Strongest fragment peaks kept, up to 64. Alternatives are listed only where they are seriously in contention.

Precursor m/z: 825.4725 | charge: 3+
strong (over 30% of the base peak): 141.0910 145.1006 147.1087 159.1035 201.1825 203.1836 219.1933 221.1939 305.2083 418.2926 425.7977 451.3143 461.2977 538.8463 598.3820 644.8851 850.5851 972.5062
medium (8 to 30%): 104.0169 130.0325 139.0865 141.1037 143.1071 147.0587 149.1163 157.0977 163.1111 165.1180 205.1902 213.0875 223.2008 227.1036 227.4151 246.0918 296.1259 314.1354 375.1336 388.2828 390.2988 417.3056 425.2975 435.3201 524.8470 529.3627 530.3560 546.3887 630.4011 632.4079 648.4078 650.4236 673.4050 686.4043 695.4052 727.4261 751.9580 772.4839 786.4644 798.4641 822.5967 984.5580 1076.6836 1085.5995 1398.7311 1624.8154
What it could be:
- (+304.21)-LK(+304.21)PEPDTLC(+71.04)AEFK(+304.21) (90%)
Modified residues: an iTRAQ 8-plex tag on the N-terminus, an iTRAQ 8-plex tag on K2, propionamide on C9 and an iTRAQ 8-plex tag on K13
Calculated mass: 2473.4019 Da
Error: -2.5 ppm
Bonds covered: 10 of 12
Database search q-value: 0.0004
Matched peaks: 305.21 -> intact tag, 314.14 -> int PDT, 375.13 -> int C(+71.04)AE, 390.30 -> a1, 418.29 -> b1, 425.80 -> b2^2, 451.31 -> y1, 538.85 -> b4^2, 598.38 -> y2, 644.89 -> b6^2, 686.40 -> b7-18^2, 695.41 -> b7^2, 727.43 -> y3, 751.96 -> b8^2, 798.46 -> y4, 822.60 -> a2, 850.59 -> b2, 972.51 -> y5, 1076.68 -> b4, 1085.60 -> y6, 1398.73 -> y9, 1624.82 -> y11

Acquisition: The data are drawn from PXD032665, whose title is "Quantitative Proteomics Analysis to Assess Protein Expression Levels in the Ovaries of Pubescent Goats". Sample species: Capra hircus. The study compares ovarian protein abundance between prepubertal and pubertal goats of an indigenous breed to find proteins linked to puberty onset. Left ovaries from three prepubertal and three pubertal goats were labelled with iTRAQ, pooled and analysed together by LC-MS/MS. Recorded for this sample: strain: Anhui white goat; material: ovary; itraq mix: prepubertal and pubertal ovaries. The digest was prepared with trypsin. The spectra were recorded on Q Exactive HF.